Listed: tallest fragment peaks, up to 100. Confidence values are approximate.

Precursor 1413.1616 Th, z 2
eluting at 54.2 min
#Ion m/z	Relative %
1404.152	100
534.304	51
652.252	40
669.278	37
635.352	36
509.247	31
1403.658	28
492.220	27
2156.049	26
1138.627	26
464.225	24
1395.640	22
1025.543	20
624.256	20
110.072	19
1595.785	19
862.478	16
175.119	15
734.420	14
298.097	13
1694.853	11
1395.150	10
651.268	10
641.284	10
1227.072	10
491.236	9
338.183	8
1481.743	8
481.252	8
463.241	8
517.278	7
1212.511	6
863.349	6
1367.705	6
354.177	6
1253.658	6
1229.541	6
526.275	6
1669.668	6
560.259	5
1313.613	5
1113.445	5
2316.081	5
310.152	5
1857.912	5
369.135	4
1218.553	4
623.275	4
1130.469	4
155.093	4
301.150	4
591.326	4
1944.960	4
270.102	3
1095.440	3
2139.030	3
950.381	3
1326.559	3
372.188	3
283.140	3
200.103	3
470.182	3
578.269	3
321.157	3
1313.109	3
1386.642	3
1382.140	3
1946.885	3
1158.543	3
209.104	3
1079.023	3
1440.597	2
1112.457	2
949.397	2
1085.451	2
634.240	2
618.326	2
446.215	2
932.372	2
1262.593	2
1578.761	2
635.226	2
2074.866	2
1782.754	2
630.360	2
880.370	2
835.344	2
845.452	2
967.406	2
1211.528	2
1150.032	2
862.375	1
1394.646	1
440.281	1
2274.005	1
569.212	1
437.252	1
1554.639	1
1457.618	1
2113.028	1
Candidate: QATAHC[Carbamidomethyl]PNSYVNNNDIYQVTPVYR isolated at M+1 (confidence 0.90)
PTMs: carbamidomethylation on C6
Calculated mass: 2823.3035 Da
Backbone bonds with an ion: 21 of 23
Protein: Tubulointerstitial nephritis antigen-like (TINAGL1, Q9GZM7)
Species: Homo sapiens
Stretches of unproven order: Q1-A2, P7-N8
Peak annotations: prec-NH3++ (1404.15), y4 (534.30), b6-NH3 (652.25), b6 (669.28), y5 (635.35), b5 (509.25), prec-H2O++ (1403.66), b5-NH3 (492.22), y18 (2156.05), y9 (1138.63), y8 (1025.54), imm H (110.07), y13 (1595.79), y7 (862.48), y1 (175.12), y6 (734.42), int. HC[Carbamidomethyl] (298.10), y14 (1694.85), b6-H2O (651.27), a6 (641.28), y20++ (1227.07), b5-H2O (491.24), y2 (338.18), y12 (1481.74), a5 (481.25), y4-NH3 (517.28), b11-NH3 (1212.51), b8-NH3 (863.35), y11 (1367.71), b4-H2O (354.18), y10 (1253.66), b11 (1229.54), b15-NH3 (1669.67), y22++ iso1 (1313.61), b10-NH3 (1113.45), y19 (2316.08), int. TAH (310.15), y15 (1857.91), int. AHC[Carbamidomethyl] (369.14), y20-NH3++ (1218.55), b10 (1130.47), b3 (301.15), y16 (1944.96), int. HC[Carbamidomethyl]-CO (270.10), y18-NH3 (2139.03), b9-NH3 (950.38), b12-NH3 (1326.56), b4 (372.19), b3-H2O (283.14), b2 (200.10), int. TAHC[Carbamidomethyl] (470.18), y2-NH3 (321.16), y22++ (1313.11), y19++ (1158.54), int. AH (209.10), b13-NH3 (1440.60), b10-H2O (1112.46), b9-H2O (949.40), y5-NH3 (618.33), y21++ (1262.59), y13-NH3 (1578.76), b16-NH3 (1782.75), b8 (880.37), b15-NH3++ (835.34), y7-NH3 (845.45), b9 (967.41), b11-H2O (1211.53), y19-NH3++ (1150.03), b20-NH3 (2274.01), y3 (437.25), b14-NH3 (1554.64), b13 (1457.62)

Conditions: Material from Homo sapiens was analysed. Experimental condition: material: kidney tissue; method: LC-MS/MS, Q Exactive HF. Cleaved with trypsin. Acquired with HCD fragmentation.